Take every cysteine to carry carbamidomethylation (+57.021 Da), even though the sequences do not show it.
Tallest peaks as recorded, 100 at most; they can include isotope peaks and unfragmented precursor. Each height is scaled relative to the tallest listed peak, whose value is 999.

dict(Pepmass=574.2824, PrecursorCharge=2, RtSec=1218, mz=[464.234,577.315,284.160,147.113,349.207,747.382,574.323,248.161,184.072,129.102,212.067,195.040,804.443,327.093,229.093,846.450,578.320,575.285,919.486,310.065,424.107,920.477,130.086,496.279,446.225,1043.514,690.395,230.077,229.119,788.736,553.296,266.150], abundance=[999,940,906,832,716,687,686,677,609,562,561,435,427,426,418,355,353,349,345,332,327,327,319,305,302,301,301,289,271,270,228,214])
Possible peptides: {"NNDNIIDTTK": "99%"}
PTMs: none
Theoretical neutral mass: 1146.5517 Da
Precursor error: -1.2 ppm
Matched intensity: 58%
Bond coverage: 8 of 9
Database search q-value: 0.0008
Precursor neutral mass: 1146.550 Da
Order taken from the database: none
Matched peaks: 147.11 is y1; 248.16 is y2; 349.21 is y3; 464.23 is y4; 577.32 is y5; 690.40 is y6; 804.44 is y7; 919.49 is y8; 229.09 is b2; 129.10 is y1-H2O; 130.09 is y1-NH3; 446.23 is y4-H2O; 212.07 is b2-NH3; 327.09 is b3-NH3; 229.12 is internal ID; 230.08 is internal ND; 578.32 is y5 M+1

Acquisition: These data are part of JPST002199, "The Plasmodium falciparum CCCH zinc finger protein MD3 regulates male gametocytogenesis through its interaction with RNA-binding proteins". The protease here was trypsin. The experiment used HCD for fragmentation.